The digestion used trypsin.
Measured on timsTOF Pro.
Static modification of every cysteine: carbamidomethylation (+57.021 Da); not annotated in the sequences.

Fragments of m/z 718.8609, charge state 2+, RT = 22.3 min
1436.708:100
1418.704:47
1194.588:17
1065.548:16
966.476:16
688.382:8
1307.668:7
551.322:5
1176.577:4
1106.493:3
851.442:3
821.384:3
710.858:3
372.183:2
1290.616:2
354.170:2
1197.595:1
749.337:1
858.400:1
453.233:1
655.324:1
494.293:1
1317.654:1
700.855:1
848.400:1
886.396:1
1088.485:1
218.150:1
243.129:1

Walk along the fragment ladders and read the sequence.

With a charge of 2+, the precursor at m/z 718.8609 amounts to 1435.707 Da as a neutral molecule.

Beginning at water plus a proton (19.018), read the y ions from the C-terminus:
y2 218.150: +199.132 = perhaps A + K (order unknown)
y4 494.293: +276.143 = perhaps L/I + Y (order unknown)
y5 551.322: +57.029 = G
y6 688.382: +137.060 = H
y7 851.442: +163.060 = Y
y8 966.476: +115.034 = D
y9 1065.548: +99.072 = V
y10 1194.588: +129.040 = E
y11 1307.668: +113.080 = L/I
Last y -> MH+ (whole peptide): 129.05 = E

b-ion series, N-terminus onward, starting at 1.007 (a proton):
b 372.183: +371.176 = a gap of unknown composition
b 749.337: +377.154 = a gap of unknown composition
b 886.396: +137.059 = H
b 1106.493: +220.097 = perhaps G + Y (order unknown)
b 1290.616: +184.123 = perhaps A + L/I (order unknown)
The whole peptide (MH+ - H2O) lies 128.09 above the last b ion, matching K

Across the two ladders, b 1106.493 to the complement of y 494.293: 163.06 = Y
Across the two ladders, b 1106.493 to the complement of y 218.150: 113.08 = L/I
Across the two ladders, b 1290.616 to the complement of y 218.150: 71.04 = A

The peptide that matches is ELEVDYHGYIAK, with a calculated mass of 1435.698 Da. The ladders do not distinguish L from I.

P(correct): 0.99
Assigned peaks:
- 1436.708: parent
- 1194.588: y_10
- 1065.548: y_9
- 966.476: y_8
- 688.382: y_6
- 1307.668: y_11
- 551.322: y_5
- 1176.577: y_10-H2O
- 1106.493: b_9
- 851.442: y_7
- 372.183: b_3
- 1290.616: b_11
- 354.170: b_3-H2O
- 749.337: b_6
- 858.400: a_7
- 453.233: b_4-H2O
- 494.293: y_4
- 886.396: b_7
- 1088.485: b_9-H2O
- 218.150: y_2